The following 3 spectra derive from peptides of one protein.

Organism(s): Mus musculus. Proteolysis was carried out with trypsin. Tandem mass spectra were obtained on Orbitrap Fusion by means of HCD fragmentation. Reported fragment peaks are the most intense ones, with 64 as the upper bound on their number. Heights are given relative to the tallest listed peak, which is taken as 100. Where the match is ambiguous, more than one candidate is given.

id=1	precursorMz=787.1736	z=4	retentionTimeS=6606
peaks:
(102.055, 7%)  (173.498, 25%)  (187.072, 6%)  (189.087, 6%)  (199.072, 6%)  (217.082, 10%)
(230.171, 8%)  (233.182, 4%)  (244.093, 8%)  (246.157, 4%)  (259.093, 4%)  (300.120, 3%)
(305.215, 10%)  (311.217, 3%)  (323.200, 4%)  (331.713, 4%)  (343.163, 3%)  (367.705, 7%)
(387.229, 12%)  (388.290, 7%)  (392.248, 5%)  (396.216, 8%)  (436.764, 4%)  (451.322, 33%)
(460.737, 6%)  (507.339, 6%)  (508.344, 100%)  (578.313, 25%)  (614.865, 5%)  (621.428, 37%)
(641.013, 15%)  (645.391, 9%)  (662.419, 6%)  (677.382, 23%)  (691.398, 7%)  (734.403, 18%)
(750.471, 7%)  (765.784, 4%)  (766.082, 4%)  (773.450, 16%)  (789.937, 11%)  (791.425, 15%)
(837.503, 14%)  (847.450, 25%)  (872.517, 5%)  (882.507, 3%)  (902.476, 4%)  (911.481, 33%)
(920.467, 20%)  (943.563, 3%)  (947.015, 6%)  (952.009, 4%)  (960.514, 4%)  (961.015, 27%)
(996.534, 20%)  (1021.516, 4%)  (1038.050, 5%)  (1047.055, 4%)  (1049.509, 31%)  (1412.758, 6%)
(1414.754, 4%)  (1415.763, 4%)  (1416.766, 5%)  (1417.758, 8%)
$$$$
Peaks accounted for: 102.055 is Imm-E; 187.072 is int(AD); 189.087 is int(TS); 199.072 is int(SE-18); 217.082 is int(SE); 244.093 is int(DQ); 259.093 is int(EE); 305.215 is cleaved tag; 311.217 is y3(2+); 343.163 is int(DQV); 392.248 is b1; 451.322 is y1; 508.344 is y2; 578.313 is b3; 621.428 is y3; 645.391 is int(PK(+304.21)D); 677.382 is b4; 734.403 is b5; 750.471 is y4; 773.450 is int(PK(+304.21)DQ); 789.937 is b10(2+); 791.425 is b6; 837.503 is y5; 847.450 is b11(2+); 872.517 is int(PK(+304.21)DQV); 902.476 is b12-18(2+); 911.481 is b12(2+); 920.467 is b7; 952.009 is b13-18(2+); 961.015 is b13(2+); 996.534 is b14(2+); 1021.516 is a8; 1038.050 is b15-18(2+); 1047.055 is b15(2+); 1049.509 is b8
Peptide: (+304.21)-SADVGGEEPK(+304.21)DQVATSESELGK(+304.21)
How sure: 99%

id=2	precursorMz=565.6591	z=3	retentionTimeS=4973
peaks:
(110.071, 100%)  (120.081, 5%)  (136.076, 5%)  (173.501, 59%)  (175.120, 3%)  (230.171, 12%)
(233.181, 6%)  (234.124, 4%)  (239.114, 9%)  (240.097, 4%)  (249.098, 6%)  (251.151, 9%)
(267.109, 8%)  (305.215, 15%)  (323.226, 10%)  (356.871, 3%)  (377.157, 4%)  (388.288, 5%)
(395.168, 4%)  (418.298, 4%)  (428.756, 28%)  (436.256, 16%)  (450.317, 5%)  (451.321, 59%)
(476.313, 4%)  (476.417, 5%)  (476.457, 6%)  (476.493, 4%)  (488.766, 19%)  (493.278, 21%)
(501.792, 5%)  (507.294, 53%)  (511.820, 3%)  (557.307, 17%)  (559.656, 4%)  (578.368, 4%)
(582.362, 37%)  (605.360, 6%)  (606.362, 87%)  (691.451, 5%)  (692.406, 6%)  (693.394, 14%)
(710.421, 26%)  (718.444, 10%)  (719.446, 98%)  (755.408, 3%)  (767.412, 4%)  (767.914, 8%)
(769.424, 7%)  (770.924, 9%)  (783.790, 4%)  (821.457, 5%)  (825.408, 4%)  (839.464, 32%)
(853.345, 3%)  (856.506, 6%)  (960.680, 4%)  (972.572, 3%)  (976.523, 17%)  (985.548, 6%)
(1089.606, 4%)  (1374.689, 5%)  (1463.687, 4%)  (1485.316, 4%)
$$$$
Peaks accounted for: 110.071 is Imm-H; 239.114 is int(HE-28); 249.098 is int(HE-18); 251.151 is int(LH); 267.109 is int(HE); 305.215 is cleaved tag; 377.157 is int(HEQ-18); 395.168 is int(HEQ); 428.756 is b5(2+); 436.256 is b1; 451.321 is y1; 488.766 is y5(2+); 493.278 is b6(2+); 507.294 is b2; 557.307 is b7(2+); 559.656 is precursor-18(3+); 578.368 is a3; 582.362 is y2; 606.362 is b3; 691.451 is a4; 692.406 is y3-18; 693.394 is y3-17; 710.421 is y3; 719.446 is b4; 821.457 is y4-18; 839.464 is y4; 856.506 is b5; 976.523 is y5; 985.548 is b6; 1089.606 is y6
Peptide: (+304.21)-MAVLHEQMK(+304.21)
How sure: 99%

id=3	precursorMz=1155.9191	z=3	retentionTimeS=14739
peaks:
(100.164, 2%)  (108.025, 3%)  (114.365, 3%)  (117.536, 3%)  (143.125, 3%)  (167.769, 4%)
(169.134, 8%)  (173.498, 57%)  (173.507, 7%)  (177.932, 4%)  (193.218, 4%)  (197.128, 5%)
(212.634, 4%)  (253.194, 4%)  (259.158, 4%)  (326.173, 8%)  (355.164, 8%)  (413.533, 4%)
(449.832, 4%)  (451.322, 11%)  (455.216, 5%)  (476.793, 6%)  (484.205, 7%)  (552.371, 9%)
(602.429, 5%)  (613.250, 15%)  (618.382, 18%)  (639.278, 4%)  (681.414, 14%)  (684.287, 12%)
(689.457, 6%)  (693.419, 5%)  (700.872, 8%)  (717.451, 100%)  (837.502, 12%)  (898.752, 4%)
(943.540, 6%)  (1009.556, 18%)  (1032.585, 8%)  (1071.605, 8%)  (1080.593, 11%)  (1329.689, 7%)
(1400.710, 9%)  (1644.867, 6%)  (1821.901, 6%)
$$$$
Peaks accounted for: 169.134 is int(VP-28); 197.128 is int(VP); 326.173 is int(VPE); 355.164 is int(PEQ); 451.322 is y1; 455.216 is int(PVEE); 484.205 is int(PEQE); 552.371 is y2; 613.250 is int(PEQEE); 618.382 is b3; 681.414 is y3; 684.287 is int(PEQEEA); 689.457 is a4; 717.451 is b4; 837.502 is y5; 943.540 is b6; 1009.556 is y7; 1071.605 is b7; 1080.593 is y8; 1329.689 is b9; 1644.867 is b12; 1821.901 is y15
Peptide: (+304.21)-AELVPEQEEAMLPVEESEAAGDGVETK(+304.21)
How sure: 99%

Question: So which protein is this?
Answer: Nuclear autoantigenic sperm protein (Nasp, Q99MD9).

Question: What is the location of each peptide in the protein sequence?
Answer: SADVGGEEPKDQVATSESELGK (304-325), AELVPEQEEAMLPVEESEAAGDGVETK (402-428), MAVLHEQMK (604-612).

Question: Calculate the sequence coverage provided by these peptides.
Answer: They cover 8% of the protein, 58 of its 773 residues.